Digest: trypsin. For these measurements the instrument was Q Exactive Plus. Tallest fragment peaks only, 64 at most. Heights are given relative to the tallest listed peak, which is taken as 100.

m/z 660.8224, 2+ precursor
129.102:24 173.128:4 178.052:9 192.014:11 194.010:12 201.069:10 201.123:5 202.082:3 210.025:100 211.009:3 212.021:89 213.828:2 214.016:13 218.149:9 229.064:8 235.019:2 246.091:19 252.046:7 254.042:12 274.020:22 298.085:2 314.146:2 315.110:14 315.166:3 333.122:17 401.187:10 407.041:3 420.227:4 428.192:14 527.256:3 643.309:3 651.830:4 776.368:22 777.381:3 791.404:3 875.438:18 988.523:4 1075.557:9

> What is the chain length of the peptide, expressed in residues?
Number of residues: 12.

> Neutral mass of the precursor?
1319.630 Da, i.e. (m/z − 1.00728) × 2.

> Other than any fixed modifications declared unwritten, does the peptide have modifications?
No modifications to list.

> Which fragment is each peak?
ion	m/z
y2 +KA	218.149
y4 +AM	420.227
y7 +NNQ	776.368
y8 +V	875.438
y9 +L	988.523
y10 +S	1075.557
b2 +MN	246.091
b3 +S	333.122
y2-NH3	201.123
b2-NH3	229.064
b3-H2O	315.110
b4-H2O	428.192
internal-NQA	314.146
internal-NSL	315.166

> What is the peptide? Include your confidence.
{"MNSLVNNQAMKA": "confident, 99%"}

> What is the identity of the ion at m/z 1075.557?
The m/z 1075.557 peak is y10, meaning the last 10 residues (SLVNNQAMKA), charge 1+.

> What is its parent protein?
Auxin-responsive protein IAA12 (IAA12, Q38830), residues 81 to 92; it is shared, with other genes numbering 3.

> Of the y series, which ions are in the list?
y2, y4, y7, y8, y9 and y10.